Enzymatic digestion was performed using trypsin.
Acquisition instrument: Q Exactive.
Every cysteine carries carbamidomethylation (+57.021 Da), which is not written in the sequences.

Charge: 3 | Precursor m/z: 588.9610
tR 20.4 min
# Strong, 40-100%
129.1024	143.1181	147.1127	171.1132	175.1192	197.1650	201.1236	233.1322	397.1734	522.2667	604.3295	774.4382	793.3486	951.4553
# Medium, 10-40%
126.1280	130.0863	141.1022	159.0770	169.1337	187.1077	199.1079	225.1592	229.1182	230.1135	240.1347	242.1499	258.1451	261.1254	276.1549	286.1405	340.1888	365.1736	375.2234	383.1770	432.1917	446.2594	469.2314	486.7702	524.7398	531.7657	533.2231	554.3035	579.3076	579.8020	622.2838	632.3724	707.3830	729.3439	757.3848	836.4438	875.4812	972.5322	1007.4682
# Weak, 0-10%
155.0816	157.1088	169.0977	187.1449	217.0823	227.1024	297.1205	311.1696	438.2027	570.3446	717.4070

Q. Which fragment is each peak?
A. 129.1024 = y1-H2O, 130.0863 = y1-NH3, 147.1127 = y1, 230.1135 = internal-SAA, 233.1322 = a2, 242.1499 = internal-AAV, 258.1451 = y2-H2O, 261.1254 = b2, 276.1549 = y2, 375.2234 = y3, 397.1734 = b7++, 446.2594 = y4, 486.7702 = y10++, 524.7398 = b10++, 604.3295 = y6, 622.2838 = b5, 717.4070 = y7, 729.3439 = b7-CH4SO, 774.4382 = y8, 793.3486 = b7, 875.4812 = y9, 972.5322 = y10

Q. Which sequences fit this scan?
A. M(+15.99)LSHHGNPTGISAAVEK
Certainty: 99%
Could also be: none close

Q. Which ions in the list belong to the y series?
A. y1, y2, y3, y4, y6, y7, y8, y9 and y10.